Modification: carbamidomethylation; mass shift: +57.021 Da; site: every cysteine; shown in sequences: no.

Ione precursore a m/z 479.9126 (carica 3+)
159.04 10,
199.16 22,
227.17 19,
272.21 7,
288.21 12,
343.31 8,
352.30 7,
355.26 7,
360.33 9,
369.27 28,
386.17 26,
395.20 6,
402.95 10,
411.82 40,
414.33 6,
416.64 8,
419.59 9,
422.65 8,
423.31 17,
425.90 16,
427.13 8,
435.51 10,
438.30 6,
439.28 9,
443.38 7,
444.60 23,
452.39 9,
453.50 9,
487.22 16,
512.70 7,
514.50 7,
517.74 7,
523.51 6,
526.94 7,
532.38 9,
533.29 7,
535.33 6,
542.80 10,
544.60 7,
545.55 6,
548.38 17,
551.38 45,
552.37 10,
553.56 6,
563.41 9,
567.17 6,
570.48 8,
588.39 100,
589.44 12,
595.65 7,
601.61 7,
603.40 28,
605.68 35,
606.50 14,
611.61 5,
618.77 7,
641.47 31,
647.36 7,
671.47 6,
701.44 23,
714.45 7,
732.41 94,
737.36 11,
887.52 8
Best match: [Formyl]-KADAHWITTPNR, 0.70 / K[Formyl]ADAHWITTPNR, 0.20
Positional isomers that this scan does not fully resolve.
Matched peaks for the first candidate: {"386.17": "y3", "487.22": "y4", "588.39": "y5", "701.44": "y6", "887.52": "y7", "444.60": "y7++", "548.38": "y9++", "605.68": "y10++", "641.47": "y11++", "343.31": "b3", "414.33": "b4", "551.38": "b5", "737.36": "b6", "425.90": "b7++", "526.94": "b9++", "272.21": "y2-NH3", "369.27": "b6++ or y3-NH3", "159.04": "imm W", "552.37": "b5 isotope", "589.44": "y5 isotope"}

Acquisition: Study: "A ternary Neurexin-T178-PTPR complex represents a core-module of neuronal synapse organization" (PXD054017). Species in the dataset: Mus musculus and Rattus norvegicus. The sample: material: brain membrane fraction; treatment: affinity purification with anti-GBRG2; method: Orbitrap Elite, CID top10. Protein digestion was performed with trypsin. Fragment masses are of low resolution, good to about 0.5 m/z.